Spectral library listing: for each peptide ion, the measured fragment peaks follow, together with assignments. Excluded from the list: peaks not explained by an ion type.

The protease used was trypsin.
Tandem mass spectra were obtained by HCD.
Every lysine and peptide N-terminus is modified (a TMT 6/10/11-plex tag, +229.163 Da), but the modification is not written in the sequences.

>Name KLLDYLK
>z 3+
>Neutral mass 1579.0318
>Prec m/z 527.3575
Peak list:
136.08: 4 "imm(Y)"
230.17: 39 "tag ion"
294.22: 20 "b1 2+"
350.76: 12 "b2 2+"
376.28: 26 "y1"
407.31: 18 "b3 2+"
464.82: 100 "b4 2+"
489.36: 11 "y2"
521.35: 4 "precursor-H2O 3+"
546.35: 14 "b5 2+"
587.43: 4 "b1"
602.89: 6 "b6 2+"
652.43: 39 "y3"
767.46: 16 "y4"
880.54: 7 "y5"
928.63: 11 "b4"
993.62: 5 "y6"
1091.70: 2 "b5"
Estimated confidence: fairly high

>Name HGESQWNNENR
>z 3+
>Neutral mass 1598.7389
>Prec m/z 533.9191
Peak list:
101.07: 11 "imm(Q)"
110.07: 100 "imm(H)"
112.09: 9 "imm(R-NH3)"
158.09: 13 "y1-NH3"
159.09: 97 "imm(W)"
175.12: 68 "y1"
184.12: 14 "b1 2+"
230.17: 87 "tag ion"
272.13: 10 "y2-NH3"
277.15: 41 "b3 2+"
289.16: 32 "y2"
311.66: 13 "b4-H2O 2+"
320.66: 20 "b4 2+"
367.23: 28 "b1"
375.69: 18 "b5-H2O 2+"
384.69: 32 "b5 2+"
408.17: 10 "y6-NH3 2+"
418.21: 14 "y3"
424.25: 14 "b2"
477.73: 9 "b6 2+"
528.24: 48 "precursor-NH3 3+"
532.24: 38 "y4"
553.29: 46 "b3"
622.31: 17 "b4-H2O"
629.27: 24 "y5-NH3"
640.32: 25 "b4"
646.29: 88 "y5"
768.38: 64 "b5"
815.34: 14 "y6-NH3"
832.37: 57 "y6"
Estimated confidence: fairly high

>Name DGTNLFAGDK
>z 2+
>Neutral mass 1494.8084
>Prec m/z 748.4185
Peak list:
120.08: 7 "imm(F)"
230.17: 100 "tag ion"
273.12: 2 "internal GTN"
345.20: 22 "b1"
374.23: 2 "a2"
376.28: 55 "y1"
402.22: 8 "b2"
475.27: 9 "a3"
491.31: 4 "y2"
503.27: 11 "b3"
548.33: 19 "y3"
589.32: 11 "a4"
617.31: 41 "b4"
619.37: 18 "y4"
702.40: 20 "a5"
730.40: 23 "b5"
739.41: 6 "precursor-H2O 2+"
739.91: 7 "precursor-NH3 2+"
766.44: 16 "y5"
849.47: 6 "a6"
877.47: 15 "b6"
879.52: 5 "y6"
948.50: 8 "b7"
993.57: 2 "y7"
1005.54: 3 "b8"
1120.56: 12 "b9"
1151.64: 6 "y9"
Estimated confidence: high

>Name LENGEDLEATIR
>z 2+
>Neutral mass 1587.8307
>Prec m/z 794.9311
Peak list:
102.06: 5 "imm(E)"
112.09: 3 "imm(R-NH3)"
158.09: 5 "y1-NH3"
175.12: 37 "y1"
187.15: 5 "internal TI-CO"
215.14: 4 "internal TI"
230.17: 100 "tag ion"
271.18: 6 "y2-NH3"
288.21: 4 "y2"
315.26: 16 "a1"
343.26: 16 "b1"
443.27: 2 "y4-NH3"
444.31: 5 "a2"
460.29: 16 "y4"
472.30: 14 "b2"
586.34: 7 "b3"
643.36: 5 "b4"
702.42: 24 "y6"
772.42: 9 "b5"
785.92: 4 "precursor-H2O 2+"
786.42: 9 "precursor-NH3 2+"
800.41: 3 "y7-NH3"
817.45: 5 "y7"
887.44: 36 "b6"
1000.53: 9 "b7"
1117.55: 6 "y10"
1129.57: 9 "b8"
1200.60: 5 "b9"
1246.61: 7 "y11"
1414.72: 4 "b11"
Estimated confidence: high

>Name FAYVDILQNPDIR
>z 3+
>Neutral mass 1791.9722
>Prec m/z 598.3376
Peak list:
101.07: 4 "imm(Q)"
120.08: 2 "imm(F)"
136.08: 6 "imm(Y)"
158.09: 2 "y1-NH3"
175.12: 17 "y1"
212.11: 2 "internal NP"
213.09: 3 "internal PD"
215.10: 3 "internal VD"
227.18: 1 "internal IL"
230.17: 10 "tag ion"
242.15: 6 "internal LQ"
243.11: 2 "internal QN"
250.65: 5 "y4 2+"
271.18: 2 "y2-NH3"
288.20: 59 "y2"
349.25: 2 "a1"
362.70: 3 "y6-H2O 2+"
377.24: 8 "b1"
386.21: 2 "y3-NH3"
403.23: 2 "y3"
420.29: 2 "a2"
448.28: 16 "b2"
483.26: 4 "y4-NH3"
500.29: 21 "y4"
583.35: 5 "a3"
611.34: 33 "b3"
614.33: 26 "y5"
710.41: 12 "b4"
724.38: 3 "y6-H2O"
725.36: 10 "y6-NH3"
742.39: 44 "y6"
825.44: 100 "b5"
855.48: 19 "y7"
910.53: 3 "a6"
938.53: 30 "b6"
968.56: 1 "y8"
1051.61: 7 "b7"
1083.58: 3 "y9"
Estimated confidence: high

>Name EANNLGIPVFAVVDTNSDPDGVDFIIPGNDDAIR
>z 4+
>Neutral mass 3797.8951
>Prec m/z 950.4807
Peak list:
120.08: 11 "imm(F)"
169.13: 4 "internal PV-CO"
175.12: 3 "y1"
197.13: 7 "internal PV"
263.10: 2 "internal DF"
270.11: 2 "internal PDG"
344.20: 11 "internal PVF"
359.24: 4 "y3"
369.18: 2 "internal PDGV"
376.19: 2 "internal DFI"
415.23: 18 "internal PVFA"
429.21: 31 "y8 2+"
474.27: 4 "y4"
484.20: 9 "internal PDGVD"
485.75: 5 "y9 2+"
514.30: 8 "internal PVFAV"
613.37: 3 "internal PVFAVV"
631.27: 2 "internal PDGVDF"
658.34: 5 "b4"
703.34: 2 "y6"
760.36: 6 "y7"
771.42: 5 "b5"
828.44: 23 "b6"
857.41: 100 "y8"
913.53: 6 "a7"
941.53: 73 "b7"
970.50: 22 "y9"
1083.58: 6 "y10"
1137.65: 7 "b9"
1230.64: 2 "y11"
1284.71: 2 "b10"
1285.72: 2 "b10 iso1"
1345.67: 4 "y12"
1355.75: 3 "b11"
1454.83: 2 "b12"
1455.83: 2 "b12 iso1"
Estimated confidence: fairly high